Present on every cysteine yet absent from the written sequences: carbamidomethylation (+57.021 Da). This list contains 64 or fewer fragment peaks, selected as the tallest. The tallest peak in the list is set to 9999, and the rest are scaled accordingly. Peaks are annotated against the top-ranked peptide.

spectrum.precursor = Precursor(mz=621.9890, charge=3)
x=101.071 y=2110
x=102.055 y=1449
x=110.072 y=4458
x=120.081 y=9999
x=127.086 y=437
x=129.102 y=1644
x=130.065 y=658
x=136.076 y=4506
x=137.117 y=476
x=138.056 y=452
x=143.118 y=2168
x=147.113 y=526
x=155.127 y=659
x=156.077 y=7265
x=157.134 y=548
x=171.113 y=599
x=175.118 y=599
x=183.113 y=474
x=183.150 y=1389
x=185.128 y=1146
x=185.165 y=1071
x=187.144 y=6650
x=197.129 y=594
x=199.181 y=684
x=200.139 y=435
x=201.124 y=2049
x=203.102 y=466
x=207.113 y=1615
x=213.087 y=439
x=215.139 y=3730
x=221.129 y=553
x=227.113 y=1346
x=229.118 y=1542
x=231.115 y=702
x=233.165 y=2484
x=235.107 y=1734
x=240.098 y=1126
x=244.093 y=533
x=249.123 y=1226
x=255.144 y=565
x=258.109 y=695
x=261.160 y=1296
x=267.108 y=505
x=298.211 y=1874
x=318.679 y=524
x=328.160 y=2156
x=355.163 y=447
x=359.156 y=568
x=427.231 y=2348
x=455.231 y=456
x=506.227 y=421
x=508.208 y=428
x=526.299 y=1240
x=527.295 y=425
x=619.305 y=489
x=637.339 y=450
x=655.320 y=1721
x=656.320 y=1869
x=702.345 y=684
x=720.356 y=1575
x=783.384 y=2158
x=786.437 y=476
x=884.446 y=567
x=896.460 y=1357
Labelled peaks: [(101.071, "imm(Q)"), (102.055, "imm(E)"), (110.072, "imm(H)"), (120.081, "imm(F)"), (156.077, "y1"), (183.113, "VT-H2O internal"), (187.144, "a2"), (197.129, "b2-H2O"), (201.124, "VT internal"), (215.139, "b2"), (221.129, "FT-CO internal"), (227.113, "y2"), (231.115, "FT-H2O internal"), (233.165, "IF-CO internal"), (240.098, "QE-H2O internal"), (249.123, "FT internal"), (258.109, "QE internal"), (261.160, "IF internal"), (318.679, "y6-H2O++"), (328.160, "y3"), (359.156, "TQE internal"), (427.231, "y4"), (506.227, "FTQE internal"), (526.299, "y5"), (702.345, "b6-H2O"), (720.356, "b6"), (884.446, "y8")]
Top hit: TIFTQEIFTEQVVTAH (almost certain, 99%)
PTMs: none; Monoisotopic mass: 1862.9414 Da; Precursor mass error: +2.0 ppm; Protein match: Integrator complex subunit 2 (INTS2, Q9H0H0); Position in protein: 519-534; Organism: Homo sapiens; Neutral mass: 1862.945 Da; Residues whose order the peaks leave open: T1-I2, F3-E6, I7-F8, T9-Q11

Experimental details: The sample is from Homo sapiens. Experimental condition: material: formalin-fixed paraffin-embedded tumor tissue; clinical group: diffuse large B-cell lymphoma; mixed: patient tumor and super-SILAC cell line standard; extract: tryptic peptides, strong anion exchange fractionation. Tandem mass spectra were obtained by HCD.